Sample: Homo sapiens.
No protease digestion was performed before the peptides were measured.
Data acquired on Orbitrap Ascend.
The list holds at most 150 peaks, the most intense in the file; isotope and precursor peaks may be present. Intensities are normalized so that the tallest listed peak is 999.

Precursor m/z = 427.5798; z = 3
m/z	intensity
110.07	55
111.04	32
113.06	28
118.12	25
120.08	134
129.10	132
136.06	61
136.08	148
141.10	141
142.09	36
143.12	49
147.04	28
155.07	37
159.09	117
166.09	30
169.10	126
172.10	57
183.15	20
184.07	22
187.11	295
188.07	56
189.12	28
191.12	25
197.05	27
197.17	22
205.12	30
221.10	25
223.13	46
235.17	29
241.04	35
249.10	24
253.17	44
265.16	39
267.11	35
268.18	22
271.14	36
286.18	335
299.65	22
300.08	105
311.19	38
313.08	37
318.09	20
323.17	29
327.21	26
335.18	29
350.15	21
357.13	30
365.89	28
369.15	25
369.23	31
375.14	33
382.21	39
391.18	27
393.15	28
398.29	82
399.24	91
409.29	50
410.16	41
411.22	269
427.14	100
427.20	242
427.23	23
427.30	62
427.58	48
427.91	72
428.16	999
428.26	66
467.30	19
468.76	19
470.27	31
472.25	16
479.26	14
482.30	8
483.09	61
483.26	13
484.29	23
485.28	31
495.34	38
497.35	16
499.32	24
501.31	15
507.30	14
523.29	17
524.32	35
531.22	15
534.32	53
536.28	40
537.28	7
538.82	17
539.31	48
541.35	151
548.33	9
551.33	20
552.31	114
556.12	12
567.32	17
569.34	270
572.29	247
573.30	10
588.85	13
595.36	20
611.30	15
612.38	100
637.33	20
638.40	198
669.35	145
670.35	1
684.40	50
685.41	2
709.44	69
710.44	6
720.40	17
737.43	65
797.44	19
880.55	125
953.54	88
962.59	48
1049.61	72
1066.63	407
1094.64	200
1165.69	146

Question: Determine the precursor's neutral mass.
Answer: 1279.718 Da; that is (m/z − 1.00728) times 3.

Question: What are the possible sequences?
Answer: DVIRKPPRNW
Probability correct: 0.99
Other contenders: none close

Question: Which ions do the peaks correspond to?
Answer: imm(W) at 159.09; a2 at 187.11; y5(2+) at 335.18; int IRK at 398.29; p(3+) at 427.58; p(3+) 13C at 427.91; y7-NH3(2+) at 468.76; b4 at 484.29; int IRKP at 495.34; int VIRK at 497.35; b9(2+) at 538.82; y4 at 572.29; y4 13C at 573.30; b5-NH3 at 595.36; b5 at 612.38; y5 at 669.35; y5 13C at 670.35; b6 at 709.44; b6 13C at 710.44; y6 at 797.44; y7 at 953.54; b8 at 962.59; y8 at 1066.63; y9 at 1165.69

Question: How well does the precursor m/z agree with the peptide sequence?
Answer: The calculated m/z comes out at 427.5789, for an error of +2.1 ppm.

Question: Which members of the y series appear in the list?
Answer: y4, y5, y6, y7, y8 and y9.

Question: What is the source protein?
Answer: Calcium-transporting ATPase type 2C member 1 (ATP2C1, P98194), residues 757 to 766.